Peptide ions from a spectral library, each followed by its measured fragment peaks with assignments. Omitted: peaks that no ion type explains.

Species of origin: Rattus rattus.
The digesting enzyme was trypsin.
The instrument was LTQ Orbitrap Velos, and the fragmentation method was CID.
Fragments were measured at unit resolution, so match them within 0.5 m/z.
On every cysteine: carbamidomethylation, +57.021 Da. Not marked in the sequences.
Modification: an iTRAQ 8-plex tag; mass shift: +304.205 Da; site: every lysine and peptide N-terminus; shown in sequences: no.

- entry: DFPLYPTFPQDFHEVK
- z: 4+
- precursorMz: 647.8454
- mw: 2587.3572
(332.83; 0.09) b3 2+
(451.41; 0.05) y1
(470.98; 0.18) b5 2+
(482.38; 0.07) y5 2+
(550.52; 0.69) y2
(551.50; 0.01) y2 isotope
(567.37; 0.19) b2
(568.32; 0.04) b2 isotope
(604.93; 0.16) y12 3+
(652.60; 0.11) y8 2+
(726.16; 0.09) y9 2+
(776.88; 0.16) y10 2+
(777.55; 0.70) b4
(778.52; 0.25) b4 isotope
(816.21; 0.42) y11-H2O 2+
(825.26; 1.00) y11 2+
(897.70; 0.09) y12-H2O 2+
(906.74; 0.10) y12 2+
(940.60; 0.61) b5
(941.60; 0.25) b5 isotope
(1120.67; 0.03) b7-H2O
(1121.74; 0.02) b7-H2O isotope
//
Probability: 99%